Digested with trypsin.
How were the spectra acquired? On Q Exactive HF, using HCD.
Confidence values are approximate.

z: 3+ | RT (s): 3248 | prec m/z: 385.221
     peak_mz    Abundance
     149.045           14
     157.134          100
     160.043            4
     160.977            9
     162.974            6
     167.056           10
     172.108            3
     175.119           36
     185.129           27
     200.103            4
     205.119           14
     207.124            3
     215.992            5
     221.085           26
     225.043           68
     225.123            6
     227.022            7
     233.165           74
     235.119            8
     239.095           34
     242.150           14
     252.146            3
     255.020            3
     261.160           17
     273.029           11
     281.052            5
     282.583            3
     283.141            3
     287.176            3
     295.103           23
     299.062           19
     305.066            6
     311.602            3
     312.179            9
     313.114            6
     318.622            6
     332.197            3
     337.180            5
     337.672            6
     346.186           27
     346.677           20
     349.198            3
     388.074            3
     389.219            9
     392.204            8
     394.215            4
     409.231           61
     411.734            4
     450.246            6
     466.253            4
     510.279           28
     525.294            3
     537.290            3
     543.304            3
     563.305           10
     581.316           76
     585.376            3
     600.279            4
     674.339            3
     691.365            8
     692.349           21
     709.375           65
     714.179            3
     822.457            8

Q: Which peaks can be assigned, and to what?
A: 175.119 [y1 +R], 312.179 [y2 +H], 409.231 [y3 +P], 205.119 [y3++], 510.279 [y4 +T], 581.316 [y5 +A], 709.375 [y6 +Q], 822.457 [y7 +L], 411.734 [y7++], 185.129 [b2 +AL], 332.197 [b3 +F], 392.204 [y3-NH3], 563.305 [y5-H2O], 691.365 [y6-H2O], 692.349 [y6-NH3], 346.186 [y6-H2O++], 346.677 [y6-NH3++], 157.134 [a2], 172.108 [internal-QA-CO], 200.103 [internal-QA], 207.124 [internal-PH-CO], 233.165 [internal-LF-CO], 235.119 [internal-PH], 242.150 [internal-LQ], 261.160 [internal-LF], 389.219 [internal-FLQ]

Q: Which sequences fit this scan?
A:
#1 ALFLQATPHR (high)